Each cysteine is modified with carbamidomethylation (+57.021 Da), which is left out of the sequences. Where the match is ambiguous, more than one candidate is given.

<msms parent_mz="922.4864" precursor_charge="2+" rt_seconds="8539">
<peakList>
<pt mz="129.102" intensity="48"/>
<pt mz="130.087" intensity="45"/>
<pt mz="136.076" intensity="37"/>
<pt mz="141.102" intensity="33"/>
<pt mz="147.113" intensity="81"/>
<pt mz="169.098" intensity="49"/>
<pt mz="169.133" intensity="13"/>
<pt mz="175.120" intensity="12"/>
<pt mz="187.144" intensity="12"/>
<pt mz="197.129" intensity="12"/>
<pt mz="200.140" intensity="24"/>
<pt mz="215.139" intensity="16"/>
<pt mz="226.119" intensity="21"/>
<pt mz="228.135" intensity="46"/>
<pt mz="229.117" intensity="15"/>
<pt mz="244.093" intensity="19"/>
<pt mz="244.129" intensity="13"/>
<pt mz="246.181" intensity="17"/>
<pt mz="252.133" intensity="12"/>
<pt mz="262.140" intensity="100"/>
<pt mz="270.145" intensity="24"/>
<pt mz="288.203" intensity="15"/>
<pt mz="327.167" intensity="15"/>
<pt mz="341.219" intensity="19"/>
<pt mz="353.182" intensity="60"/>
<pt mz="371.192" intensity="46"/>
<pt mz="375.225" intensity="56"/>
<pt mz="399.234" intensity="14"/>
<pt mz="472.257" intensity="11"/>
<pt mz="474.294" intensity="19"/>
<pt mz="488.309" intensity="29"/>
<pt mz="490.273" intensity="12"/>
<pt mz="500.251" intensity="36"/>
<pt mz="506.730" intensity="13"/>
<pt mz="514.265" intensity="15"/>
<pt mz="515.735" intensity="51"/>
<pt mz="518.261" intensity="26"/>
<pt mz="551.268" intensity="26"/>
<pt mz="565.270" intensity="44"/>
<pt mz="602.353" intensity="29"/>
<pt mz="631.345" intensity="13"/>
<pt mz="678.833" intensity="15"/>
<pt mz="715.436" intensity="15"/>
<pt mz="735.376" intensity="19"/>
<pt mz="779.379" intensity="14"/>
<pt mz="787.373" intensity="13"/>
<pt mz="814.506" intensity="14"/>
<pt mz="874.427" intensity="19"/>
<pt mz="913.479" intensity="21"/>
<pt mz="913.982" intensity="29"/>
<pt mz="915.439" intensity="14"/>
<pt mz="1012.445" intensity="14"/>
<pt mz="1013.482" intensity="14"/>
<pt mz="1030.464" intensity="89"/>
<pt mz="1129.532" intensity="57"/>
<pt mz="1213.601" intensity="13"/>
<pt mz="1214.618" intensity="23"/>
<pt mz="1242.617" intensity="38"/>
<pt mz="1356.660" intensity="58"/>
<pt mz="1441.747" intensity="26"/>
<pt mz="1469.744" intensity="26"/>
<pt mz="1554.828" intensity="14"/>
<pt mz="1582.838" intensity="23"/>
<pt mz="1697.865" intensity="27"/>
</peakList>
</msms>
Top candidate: ELRDICQDVLNLLDK (confidence 99%)
Mods: only the fixed ones | Formula: C78H134N22O27S | Precursor error: +4.0 ppm | Share of listed intensity explained: 68% | Cleavages seen: 11 of 14
Annotation:
m/z 129.102: y1-H2O
m/z 130.087: y1-NH3
m/z 147.113: y1
m/z 200.140: internal LN-CO
m/z 215.139: a2
m/z 228.135: internal LN
m/z 229.117: internal DI
m/z 244.093: internal QD
m/z 244.129: y2-H2O
m/z 262.140: y2
m/z 341.219: internal LNL
m/z 375.225: y3
m/z 399.234: b3
m/z 488.309: y4
m/z 506.730: b8-H2O 2+
m/z 514.265: b4
m/z 515.735: b8 2+
m/z 565.270: b9 2+
m/z 602.353: y5
m/z 678.833: b11 2+
m/z 715.436: y6
m/z 735.376: b12 2+
m/z 787.373: b6
m/z 814.506: y7
m/z 913.479: p-H2O 2+
m/z 913.982: p-H2O 2+ isotope
m/z 915.439: b7
m/z 1012.445: b8-H2O
m/z 1030.464: b8
m/z 1129.532: b9
m/z 1214.618: a10
m/z 1242.617: b10
m/z 1356.660: b11
m/z 1441.747: a12
m/z 1469.744: b12
m/z 1554.828: a13
m/z 1582.838: b13
m/z 1697.865: b14

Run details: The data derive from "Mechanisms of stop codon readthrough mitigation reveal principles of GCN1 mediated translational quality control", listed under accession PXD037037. Species in the dataset: Caenorhabditis elegans and Homo sapiens. The enzyme used for digestion was trypsin. The peptide ions were fragmented by HCD; the mass spectrometer was Q Exactive HF.